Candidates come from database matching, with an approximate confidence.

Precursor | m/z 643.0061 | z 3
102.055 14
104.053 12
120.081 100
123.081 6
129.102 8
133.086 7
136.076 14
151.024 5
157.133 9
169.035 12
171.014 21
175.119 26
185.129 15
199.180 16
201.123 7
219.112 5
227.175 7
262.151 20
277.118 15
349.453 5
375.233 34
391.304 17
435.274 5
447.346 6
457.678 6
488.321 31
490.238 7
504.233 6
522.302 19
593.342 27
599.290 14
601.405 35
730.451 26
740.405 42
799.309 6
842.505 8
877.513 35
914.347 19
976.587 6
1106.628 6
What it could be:
- LAAFTASC[Carbamidomethyl]EVFEILLSR (confident, 99%)
Formula: C87H139N21O26S
Mass error: +2.3 ppm
Intensity explained: 59%
Species: Homo sapiens
Precursor neutral mass: 1925.996 Da
Stretches of unproven order: L1-A2, A3-E9
Fragment ions: 175.119 (y1) | 262.151 (y2) | 375.233 (y3) | 488.321 (y4) | 601.405 (y5) | 730.451 (y6) | 877.513 (y7) | 976.587 (y8) | 185.129 (b2) | 157.133 (a2) | 199.180 (int. IL-CO) | 201.123 (int. LS) | 219.112 (int. AF) | 227.175 (int. IL) | 277.118 (int. FE) | 102.055 (imm. E) | 120.081 (imm. F)

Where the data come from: Species: Homo sapiens. The sample: material: ejaculated spermatozoa. Proteins were digested with trypsin. For these spectra the fragmentation method was HCD.